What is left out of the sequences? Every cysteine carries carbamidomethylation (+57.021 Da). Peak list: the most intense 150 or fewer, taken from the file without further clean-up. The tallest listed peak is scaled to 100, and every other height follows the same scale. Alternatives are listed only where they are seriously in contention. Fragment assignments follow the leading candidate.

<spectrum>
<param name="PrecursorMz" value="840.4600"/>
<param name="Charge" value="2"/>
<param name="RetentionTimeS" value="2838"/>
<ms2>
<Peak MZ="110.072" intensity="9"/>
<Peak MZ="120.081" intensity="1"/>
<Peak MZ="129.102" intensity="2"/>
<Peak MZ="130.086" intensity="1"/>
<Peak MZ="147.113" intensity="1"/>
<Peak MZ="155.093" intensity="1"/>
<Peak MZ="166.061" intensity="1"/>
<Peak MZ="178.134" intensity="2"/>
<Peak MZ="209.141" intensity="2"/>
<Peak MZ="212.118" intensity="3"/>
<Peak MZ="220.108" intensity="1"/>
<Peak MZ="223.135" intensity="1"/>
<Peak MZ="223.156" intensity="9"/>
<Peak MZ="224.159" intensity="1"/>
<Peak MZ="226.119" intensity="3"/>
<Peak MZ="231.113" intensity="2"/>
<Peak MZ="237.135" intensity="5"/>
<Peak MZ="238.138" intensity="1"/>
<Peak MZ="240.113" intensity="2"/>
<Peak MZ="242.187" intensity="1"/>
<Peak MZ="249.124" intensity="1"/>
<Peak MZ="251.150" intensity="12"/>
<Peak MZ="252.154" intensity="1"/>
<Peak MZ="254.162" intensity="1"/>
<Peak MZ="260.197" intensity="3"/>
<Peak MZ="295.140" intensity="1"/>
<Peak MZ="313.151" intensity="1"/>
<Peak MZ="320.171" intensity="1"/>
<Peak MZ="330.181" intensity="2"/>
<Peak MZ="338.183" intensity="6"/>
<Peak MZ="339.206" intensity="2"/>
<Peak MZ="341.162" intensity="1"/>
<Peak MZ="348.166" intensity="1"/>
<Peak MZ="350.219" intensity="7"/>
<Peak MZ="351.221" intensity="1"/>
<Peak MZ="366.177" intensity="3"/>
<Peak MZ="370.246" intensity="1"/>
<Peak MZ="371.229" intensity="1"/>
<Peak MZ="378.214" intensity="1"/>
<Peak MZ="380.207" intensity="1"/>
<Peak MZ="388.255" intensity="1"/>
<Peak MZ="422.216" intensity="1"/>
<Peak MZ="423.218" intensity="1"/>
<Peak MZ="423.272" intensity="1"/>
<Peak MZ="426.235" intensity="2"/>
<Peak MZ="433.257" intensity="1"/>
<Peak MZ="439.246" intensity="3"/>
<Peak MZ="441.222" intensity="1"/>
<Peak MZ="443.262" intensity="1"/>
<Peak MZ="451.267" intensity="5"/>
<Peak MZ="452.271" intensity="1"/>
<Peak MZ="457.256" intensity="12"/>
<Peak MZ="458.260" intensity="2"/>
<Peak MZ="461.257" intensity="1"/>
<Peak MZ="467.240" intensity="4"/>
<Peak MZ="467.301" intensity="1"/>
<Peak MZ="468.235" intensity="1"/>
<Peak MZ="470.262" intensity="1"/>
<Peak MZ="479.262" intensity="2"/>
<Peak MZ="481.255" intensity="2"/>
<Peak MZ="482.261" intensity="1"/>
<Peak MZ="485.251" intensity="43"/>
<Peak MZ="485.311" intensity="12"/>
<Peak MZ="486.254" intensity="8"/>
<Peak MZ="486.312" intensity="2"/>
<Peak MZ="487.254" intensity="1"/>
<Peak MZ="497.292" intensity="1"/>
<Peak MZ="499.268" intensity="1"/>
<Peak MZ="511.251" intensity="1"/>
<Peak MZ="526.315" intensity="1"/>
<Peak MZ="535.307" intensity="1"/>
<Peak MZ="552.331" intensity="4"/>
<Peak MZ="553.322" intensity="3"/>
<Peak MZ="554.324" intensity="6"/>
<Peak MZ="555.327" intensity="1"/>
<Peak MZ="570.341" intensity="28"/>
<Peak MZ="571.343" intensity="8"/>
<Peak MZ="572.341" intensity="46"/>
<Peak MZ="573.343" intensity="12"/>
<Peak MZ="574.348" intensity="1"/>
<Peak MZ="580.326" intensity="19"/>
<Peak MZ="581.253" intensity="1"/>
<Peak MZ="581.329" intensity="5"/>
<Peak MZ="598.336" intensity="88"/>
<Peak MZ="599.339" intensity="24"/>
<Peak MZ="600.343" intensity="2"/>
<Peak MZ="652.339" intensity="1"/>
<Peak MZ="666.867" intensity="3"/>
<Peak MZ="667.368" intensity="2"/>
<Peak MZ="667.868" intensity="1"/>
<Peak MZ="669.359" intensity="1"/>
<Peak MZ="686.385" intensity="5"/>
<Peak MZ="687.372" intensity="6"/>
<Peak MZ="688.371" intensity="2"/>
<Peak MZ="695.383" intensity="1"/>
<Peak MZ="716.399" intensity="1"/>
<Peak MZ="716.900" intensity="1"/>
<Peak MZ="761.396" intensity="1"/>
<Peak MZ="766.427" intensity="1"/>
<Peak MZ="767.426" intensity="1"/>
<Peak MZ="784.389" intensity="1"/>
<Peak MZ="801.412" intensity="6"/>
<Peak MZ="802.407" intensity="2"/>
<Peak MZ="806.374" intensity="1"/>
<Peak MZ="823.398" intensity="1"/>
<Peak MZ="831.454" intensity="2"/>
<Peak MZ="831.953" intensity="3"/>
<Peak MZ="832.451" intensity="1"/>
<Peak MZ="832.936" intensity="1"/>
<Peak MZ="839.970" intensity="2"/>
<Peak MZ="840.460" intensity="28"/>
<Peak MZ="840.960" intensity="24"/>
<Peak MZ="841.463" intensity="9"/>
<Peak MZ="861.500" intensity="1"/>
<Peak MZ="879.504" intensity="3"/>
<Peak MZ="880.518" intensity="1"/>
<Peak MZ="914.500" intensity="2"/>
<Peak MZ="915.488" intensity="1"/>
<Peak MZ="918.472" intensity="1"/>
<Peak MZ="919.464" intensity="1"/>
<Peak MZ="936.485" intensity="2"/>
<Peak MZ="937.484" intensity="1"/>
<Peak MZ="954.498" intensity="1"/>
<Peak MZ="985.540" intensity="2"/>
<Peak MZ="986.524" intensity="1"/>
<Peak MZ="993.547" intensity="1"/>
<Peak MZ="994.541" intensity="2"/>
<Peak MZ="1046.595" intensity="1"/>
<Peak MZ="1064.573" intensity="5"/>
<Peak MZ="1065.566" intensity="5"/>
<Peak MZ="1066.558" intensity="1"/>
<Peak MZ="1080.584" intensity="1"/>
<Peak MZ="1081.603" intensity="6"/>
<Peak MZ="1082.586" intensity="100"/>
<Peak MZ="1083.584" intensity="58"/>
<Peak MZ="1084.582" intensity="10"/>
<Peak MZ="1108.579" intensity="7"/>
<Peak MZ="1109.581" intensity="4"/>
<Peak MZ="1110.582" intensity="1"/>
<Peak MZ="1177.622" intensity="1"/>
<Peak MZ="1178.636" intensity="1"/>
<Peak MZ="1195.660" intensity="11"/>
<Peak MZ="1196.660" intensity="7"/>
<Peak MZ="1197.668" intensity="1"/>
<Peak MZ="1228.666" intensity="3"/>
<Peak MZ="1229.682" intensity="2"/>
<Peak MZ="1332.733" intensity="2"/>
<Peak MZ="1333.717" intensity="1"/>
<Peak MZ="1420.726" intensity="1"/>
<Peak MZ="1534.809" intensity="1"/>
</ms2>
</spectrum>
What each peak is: 110.072 = imm. H; 120.081 = imm. F; 129.102 = y1-H2O; 130.086 = y1-NH3; 147.113 = y1; 209.141 = internal-VH-CO; 223.156 = internal-HI-CO; 224.159 = internal-HI-CO iso1; 226.119 = internal-PQ; 231.113 = b2-H2O; 237.135 = internal-VH; 238.138 = internal-VH iso1; 242.187 = y2-H2O; 249.124 = b2; 251.150 = internal-HI; 252.154 = internal-HI iso1; 260.197 = y2; 295.140 = internal-SPQ-H2O; 313.151 = internal-SPQ; 320.171 = internal-TVH-H2O; 330.181 = b3-H2O; 338.183 = internal-TVH; 339.206 = internal-PQL; 350.219 = internal-VHI; 351.221 = internal-VHI iso1; 370.246 = y3-H2O; 371.229 = y3-NH3; 388.255 = y3; 426.235 = internal-SPQL; 451.267 = internal-TVHI; 452.271 = internal-TVHI iso1; 457.256 = a4; 458.260 = a4 iso1; 467.240 = b4-H2O; 467.301 = y4-H2O; 485.251 = b4; 485.311 = y4; 486.254 = b4 iso1; 486.312 = y4 iso1; 487.254 = b4 iso2; 511.251 = internal-PALNN[Deamidated]; 554.324 = y5-H2O; 555.327 = y5-H2O iso1; 570.341 = a5; 571.343 = a5 iso1; 572.341 = y5; 573.343 = y5 iso1; 574.348 = y5 iso2; 580.326 = b5-H2O; 581.329 = b5-H2O iso1; 598.336 = b5; 599.339 = b5 iso1; 600.343 = b5 iso2; 666.867 = y12²⁺; 667.368 = y12²⁺ iso1; 667.868 = y12²⁺ iso2; 669.359 = y6-H2O; 687.372 = y6; 688.371 = y6 iso1; 695.383 = b6; 716.399 = y13²⁺; 766.427 = b7; 767.426 = b7 iso1; 784.389 = y7-NH3; 801.412 = y7; 831.454 = p-H2O²⁺; 831.953 = p-NH3²⁺; 832.451 = p-NH3²⁺ iso1; 840.460 = p²⁺; 840.960 = p²⁺ iso1; 841.463 = p²⁺ iso2; 861.500 = b8-H2O; 879.504 = b8; 914.500 = y8; 985.540 = y9; 993.547 = b9; 1064.573 = y10-H2O; 1080.584 = a10; 1082.586 = y10; 1083.584 = y10 iso1; 1084.582 = y10 iso2; 1108.579 = b10; 1109.581 = b10 iso1; 1110.582 = b10 iso2; 1195.660 = y11; 1196.660 = y11 iso1; 1197.668 = y11 iso2; 1332.733 = y12; 1420.726 = b13
Proposed peptide: FTVHIPALNN[Deamidated]SPQLK
Match confidence: 0.90
Other possibilities: FTVHIPALN[Deamidated]NSPQLK [0.10]
Localization is not certain.
Modifications: deamidation on N10
Molecular formula: C77H122N20O22
Cleavages seen: 13 of 14
From protein: Sorting nexin-15 (SNX15, Q9NRS6)
Location: 106-120
Protein's organism: Homo sapiens

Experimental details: Sample source (organism): Homo sapiens. The proteins had been digested by trypsin. The peptide ions were fragmented by HCD.